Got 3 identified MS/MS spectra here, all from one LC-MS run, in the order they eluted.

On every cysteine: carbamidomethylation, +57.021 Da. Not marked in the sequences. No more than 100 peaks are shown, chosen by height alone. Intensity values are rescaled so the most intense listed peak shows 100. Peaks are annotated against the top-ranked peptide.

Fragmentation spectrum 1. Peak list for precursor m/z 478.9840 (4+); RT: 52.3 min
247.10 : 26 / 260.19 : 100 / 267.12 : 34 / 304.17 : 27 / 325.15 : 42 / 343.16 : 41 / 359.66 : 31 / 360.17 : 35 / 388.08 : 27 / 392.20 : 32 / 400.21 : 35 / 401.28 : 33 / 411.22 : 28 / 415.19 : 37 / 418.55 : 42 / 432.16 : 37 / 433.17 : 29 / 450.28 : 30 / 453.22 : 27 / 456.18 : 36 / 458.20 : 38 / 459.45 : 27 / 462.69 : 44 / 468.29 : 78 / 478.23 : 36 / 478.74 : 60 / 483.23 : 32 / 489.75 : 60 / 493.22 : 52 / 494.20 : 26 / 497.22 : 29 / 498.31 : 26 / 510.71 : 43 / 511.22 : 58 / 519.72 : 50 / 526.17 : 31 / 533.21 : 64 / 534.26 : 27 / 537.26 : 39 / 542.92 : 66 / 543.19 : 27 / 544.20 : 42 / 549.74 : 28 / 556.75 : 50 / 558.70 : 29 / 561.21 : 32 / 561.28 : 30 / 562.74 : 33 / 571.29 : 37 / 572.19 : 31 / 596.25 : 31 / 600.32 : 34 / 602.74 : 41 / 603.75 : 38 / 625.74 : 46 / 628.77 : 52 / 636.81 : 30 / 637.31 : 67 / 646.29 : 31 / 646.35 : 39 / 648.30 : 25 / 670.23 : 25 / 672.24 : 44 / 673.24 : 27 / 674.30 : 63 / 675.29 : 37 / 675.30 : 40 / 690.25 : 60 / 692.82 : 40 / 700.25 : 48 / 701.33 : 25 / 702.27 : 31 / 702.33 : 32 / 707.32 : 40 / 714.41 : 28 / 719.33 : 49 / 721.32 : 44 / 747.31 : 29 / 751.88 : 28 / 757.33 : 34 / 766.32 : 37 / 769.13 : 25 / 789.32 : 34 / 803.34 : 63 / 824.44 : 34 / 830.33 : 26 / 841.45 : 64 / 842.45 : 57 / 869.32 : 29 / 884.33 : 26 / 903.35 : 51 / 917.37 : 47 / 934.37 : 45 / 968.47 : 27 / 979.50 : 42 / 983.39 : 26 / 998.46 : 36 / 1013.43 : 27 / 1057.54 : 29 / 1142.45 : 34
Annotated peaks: 260.19 y2 | 450.28 y4-18 | 468.29 y4 | 489.75 y8^2 | 571.29 y9^2 | 636.81 y10^2 | 692.82 y11-17^2 | 701.33 y11^2 | 824.44 y7-17 | 841.45 y7 | 842.45 y7 M+1
Proposed peptides:
- NALNVEMYHEIMHALK [90%]
Bond coverage: 7 of 15; Measured neutral mass: 1911.907 Da

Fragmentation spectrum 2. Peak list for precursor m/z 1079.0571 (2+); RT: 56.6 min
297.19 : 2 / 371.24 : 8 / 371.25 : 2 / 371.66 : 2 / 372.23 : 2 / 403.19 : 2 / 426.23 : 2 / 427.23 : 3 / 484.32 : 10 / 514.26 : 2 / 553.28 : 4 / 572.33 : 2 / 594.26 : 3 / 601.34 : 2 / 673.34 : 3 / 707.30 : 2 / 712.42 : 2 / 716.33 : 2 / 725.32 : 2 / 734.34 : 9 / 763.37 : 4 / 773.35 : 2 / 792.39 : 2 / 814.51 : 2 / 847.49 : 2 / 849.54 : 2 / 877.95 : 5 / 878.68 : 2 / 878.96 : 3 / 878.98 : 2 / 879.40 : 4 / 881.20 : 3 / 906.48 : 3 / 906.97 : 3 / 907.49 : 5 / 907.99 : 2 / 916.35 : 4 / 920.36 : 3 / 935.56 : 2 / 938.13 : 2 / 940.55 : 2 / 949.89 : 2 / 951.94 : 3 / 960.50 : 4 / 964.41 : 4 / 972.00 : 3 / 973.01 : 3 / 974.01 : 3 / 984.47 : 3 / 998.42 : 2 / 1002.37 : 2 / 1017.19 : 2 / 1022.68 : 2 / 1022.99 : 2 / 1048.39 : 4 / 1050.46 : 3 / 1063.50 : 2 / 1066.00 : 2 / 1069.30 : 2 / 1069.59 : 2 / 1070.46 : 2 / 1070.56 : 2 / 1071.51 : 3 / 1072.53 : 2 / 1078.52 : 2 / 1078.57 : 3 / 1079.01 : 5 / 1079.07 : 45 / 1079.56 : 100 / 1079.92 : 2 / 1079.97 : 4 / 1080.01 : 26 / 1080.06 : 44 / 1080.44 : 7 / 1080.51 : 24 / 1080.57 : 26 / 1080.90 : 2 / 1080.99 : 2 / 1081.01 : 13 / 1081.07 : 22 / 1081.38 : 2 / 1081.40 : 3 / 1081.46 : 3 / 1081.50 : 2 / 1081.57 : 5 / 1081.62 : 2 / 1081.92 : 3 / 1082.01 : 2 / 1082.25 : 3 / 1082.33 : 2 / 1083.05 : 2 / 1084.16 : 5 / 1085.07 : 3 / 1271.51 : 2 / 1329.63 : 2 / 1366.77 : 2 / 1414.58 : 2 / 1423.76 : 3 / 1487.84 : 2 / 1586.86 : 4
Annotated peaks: 371.24 y3 | 484.32 y4 | 553.28 b6-18 | 716.33 b7-18 | 734.34 b7 | 773.35 b8-18 | 906.48 y17^2 | 940.55 y8 | 972.00 y18^2 | 1069.59 y9 | 1070.56 parent-17^2 | 1079.07 parent^2 | 1079.56 parent^2 M+1 | 1366.77 y12 | 1423.76 y13 | 1586.86 y14
Proposed peptides:
- TLMGPAYGSPIEQTQVLPVR [90%]
Bond coverage: 9 of 19; Measured neutral mass: 2156.100 Da

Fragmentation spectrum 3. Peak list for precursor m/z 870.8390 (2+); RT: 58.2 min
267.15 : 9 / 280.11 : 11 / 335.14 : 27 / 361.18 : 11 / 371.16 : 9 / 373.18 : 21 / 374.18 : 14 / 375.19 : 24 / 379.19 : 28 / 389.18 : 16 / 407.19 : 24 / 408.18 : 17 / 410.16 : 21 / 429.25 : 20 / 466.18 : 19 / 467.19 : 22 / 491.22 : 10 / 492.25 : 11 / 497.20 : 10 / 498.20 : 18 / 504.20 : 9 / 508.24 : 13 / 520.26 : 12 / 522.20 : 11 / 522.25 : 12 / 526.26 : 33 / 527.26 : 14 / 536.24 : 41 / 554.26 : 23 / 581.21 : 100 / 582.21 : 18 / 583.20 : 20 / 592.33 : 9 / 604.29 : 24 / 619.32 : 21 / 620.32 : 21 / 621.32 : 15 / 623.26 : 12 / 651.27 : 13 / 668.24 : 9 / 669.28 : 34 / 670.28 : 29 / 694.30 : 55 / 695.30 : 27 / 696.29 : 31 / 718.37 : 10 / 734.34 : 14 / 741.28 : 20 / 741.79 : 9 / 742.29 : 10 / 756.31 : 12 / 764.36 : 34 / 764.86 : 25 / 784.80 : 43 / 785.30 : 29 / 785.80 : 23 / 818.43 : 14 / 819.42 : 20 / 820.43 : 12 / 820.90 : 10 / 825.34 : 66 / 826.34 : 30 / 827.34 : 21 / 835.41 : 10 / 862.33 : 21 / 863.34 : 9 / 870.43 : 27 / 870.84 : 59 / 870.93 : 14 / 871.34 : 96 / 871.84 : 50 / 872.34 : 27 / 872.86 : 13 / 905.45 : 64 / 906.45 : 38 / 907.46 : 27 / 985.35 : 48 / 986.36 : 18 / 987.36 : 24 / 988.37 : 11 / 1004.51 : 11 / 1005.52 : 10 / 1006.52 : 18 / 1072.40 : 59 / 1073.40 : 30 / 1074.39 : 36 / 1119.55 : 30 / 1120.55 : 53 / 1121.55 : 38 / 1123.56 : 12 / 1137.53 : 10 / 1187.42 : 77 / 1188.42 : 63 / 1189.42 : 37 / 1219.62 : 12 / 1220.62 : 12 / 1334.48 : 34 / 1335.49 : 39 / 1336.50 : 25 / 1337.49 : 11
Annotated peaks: 335.14 y2 | 389.18 b4-18 | 407.19 b4 | 466.18 y3 | 497.20 SFFD internal | 526.26 a5 | 527.26 a5 M+1 | 536.24 b5-18 | 554.26 b5 | 581.21 y4 | 651.27 b6-18 | 669.28 b6 | 670.28 b6 M+1 | 694.30 y5 | 695.30 y5 M+1 | 741.28 y11^2 | 741.79 y11^2 M+1 | 742.29 y11^2 M+2 | 756.31 b7 | 784.80 y12^2 | 825.34 y6 | 826.34 y6 M+1 | 827.34 y6 M+2 | 862.33 parent-17^2 | 870.84 parent^2 | 871.34 parent^2 M+1 | 871.84 parent^2 M+2 | 872.34 parent^2 M+3 | 985.35 y7 | 986.36 y7 M+1 | 1072.40 y8 | 1073.40 y8 M+1 | 1187.42 y9 | 1188.42 y9 M+1 | 1189.42 y9 M+2 | 1334.48 y10 | 1335.49 y10 M+1 | 1336.50 y10 M+2 | 1337.49 y10 M+3
Proposed peptides:
- ATSFFDSCMLDMCR [99%]
Bond coverage: 11 of 13; Measured neutral mass: 1739.663 Da
Apparently also in the isolation window: VICFVDVSTLNVEDK (2+, m/z 869.43): 520.26 b4 | 604.29 y5 | 734.34 b6 | 905.45 y8

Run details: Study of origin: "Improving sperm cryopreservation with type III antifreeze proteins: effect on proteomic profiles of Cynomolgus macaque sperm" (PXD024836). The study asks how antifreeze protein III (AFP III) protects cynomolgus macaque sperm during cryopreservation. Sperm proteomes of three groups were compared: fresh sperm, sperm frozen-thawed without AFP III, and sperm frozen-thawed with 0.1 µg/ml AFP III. Sample details: organism: Macaca fascicularis; material: sperm. The protease used was trypsin. These spectra were measured on timsTOF Pro.